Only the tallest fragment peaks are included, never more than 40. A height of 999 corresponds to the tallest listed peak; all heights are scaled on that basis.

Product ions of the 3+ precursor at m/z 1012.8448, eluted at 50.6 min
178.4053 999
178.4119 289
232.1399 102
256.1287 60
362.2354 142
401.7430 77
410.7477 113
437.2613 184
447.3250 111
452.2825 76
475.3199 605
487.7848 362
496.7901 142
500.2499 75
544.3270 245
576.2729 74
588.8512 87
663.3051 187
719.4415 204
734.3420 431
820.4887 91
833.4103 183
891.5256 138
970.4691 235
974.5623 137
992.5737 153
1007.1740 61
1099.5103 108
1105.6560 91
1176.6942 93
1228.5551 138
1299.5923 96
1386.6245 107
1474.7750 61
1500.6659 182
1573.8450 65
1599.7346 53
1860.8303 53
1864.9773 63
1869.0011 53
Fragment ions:
mz,ion
232.1399,y2
362.2354,b1
447.3250,a2
475.3199,b2
576.2729,y5
663.3051,y6
719.4415,b4
734.3420,y7
820.4887,b5
833.4103,y8
891.5256,b6
970.4691,y9
974.5623,b7-H2O
992.5737,b7
1007.1740,p-NH3+++
1099.5103,y10
1105.6560,b8
1176.6942,b9
1228.5551,y11
1299.5923,y12
1386.6245,y13
1500.6659,y14
1599.7346,y15
1860.8303,y18
Sequence: (+304.21)-GIPFTATLASSSVNSAEEHVASTNEGR, confident, 99%
Monoisotopic mass: 3035.5121 Da; Error: +0.2 ppm; Explained intensity: 56%; Bonds covered: 20 of 26; Observed mass: 3035.513 Da

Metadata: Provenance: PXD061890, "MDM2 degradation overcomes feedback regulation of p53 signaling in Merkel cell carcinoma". The biological source of the sample is Homo sapiens. Enzyme used for proteolysis: trypsin. Instrument: Orbitrap Fusion Lumos, HCD.